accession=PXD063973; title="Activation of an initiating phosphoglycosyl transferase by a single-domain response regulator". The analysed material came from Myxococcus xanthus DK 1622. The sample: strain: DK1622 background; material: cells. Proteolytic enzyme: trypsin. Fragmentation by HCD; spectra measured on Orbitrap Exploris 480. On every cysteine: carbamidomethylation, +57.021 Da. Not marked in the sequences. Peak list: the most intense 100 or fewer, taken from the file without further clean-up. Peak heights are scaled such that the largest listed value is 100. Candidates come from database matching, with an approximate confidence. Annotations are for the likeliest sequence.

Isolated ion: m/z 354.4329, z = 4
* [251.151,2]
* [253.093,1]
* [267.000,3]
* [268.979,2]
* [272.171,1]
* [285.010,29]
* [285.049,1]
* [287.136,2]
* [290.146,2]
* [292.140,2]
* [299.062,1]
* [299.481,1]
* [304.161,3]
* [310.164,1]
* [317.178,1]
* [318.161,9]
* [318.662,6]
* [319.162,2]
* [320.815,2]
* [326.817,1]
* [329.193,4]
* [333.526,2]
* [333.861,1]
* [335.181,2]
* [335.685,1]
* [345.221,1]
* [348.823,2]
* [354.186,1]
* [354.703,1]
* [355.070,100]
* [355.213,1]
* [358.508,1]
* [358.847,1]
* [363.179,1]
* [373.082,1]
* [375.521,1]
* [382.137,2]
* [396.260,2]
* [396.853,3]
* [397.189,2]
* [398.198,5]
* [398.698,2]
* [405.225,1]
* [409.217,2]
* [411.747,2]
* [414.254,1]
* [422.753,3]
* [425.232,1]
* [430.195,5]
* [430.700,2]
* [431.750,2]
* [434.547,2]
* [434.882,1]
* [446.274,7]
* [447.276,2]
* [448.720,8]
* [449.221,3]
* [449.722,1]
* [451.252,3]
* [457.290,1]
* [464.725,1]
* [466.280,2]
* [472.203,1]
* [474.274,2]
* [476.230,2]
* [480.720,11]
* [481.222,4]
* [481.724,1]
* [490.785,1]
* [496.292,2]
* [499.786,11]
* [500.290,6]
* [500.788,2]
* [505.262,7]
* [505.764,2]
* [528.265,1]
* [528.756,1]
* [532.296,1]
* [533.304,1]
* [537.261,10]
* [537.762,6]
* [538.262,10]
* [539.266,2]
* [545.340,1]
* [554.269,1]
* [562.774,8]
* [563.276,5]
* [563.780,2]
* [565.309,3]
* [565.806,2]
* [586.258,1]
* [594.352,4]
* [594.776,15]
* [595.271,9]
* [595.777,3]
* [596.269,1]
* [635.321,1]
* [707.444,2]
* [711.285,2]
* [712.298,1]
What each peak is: y6^2 at 430.195, y6^3 at 287.136, y7^2 at 480.720, y7^3 at 320.815, y8^2 at 537.261, y8^3 at 358.508, y9^2 at 594.776, y9^3 at 396.853, y10^3 at 434.547, y6-CH4SO^2 at 398.198, y7-CH4SO^2 at 448.720, y7-NH3^2 at 472.203, y8-CH4SO^2 at 505.262, y9-CH4SO^2 at 562.774, y9-NH3^2 at 586.258, internal HED at 382.137, y9^3 13C at 397.189, y6-CH4SO^2 13C at 398.698, y6^2 13C at 430.700, y10^3 13C at 434.882, y7-CH4SO^2 13C at 449.221, y7-CH4SO^2 13C2 at 449.722, y7^2 13C at 481.222, y7^2 13C2 at 481.724, y8-CH4SO^2 13C at 505.764, y8^2 13C at 537.762, y9-CH4SO^2 13C at 563.276, y9-CH4SO^2 13C2 at 563.780
Match: ILDLTHEDM(ox)RR
Conf.: 0.99
Chemical formula: C58H99N19O20S
Theoretical neutral mass: 1413.7034 Da
Mass error: -0.7 ppm
Matched intensity: 28%
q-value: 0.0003
Protein's organism: Myxococcus xanthus
Precursor neutral mass: 1413.702 Da
Order taken from the database: H6-R11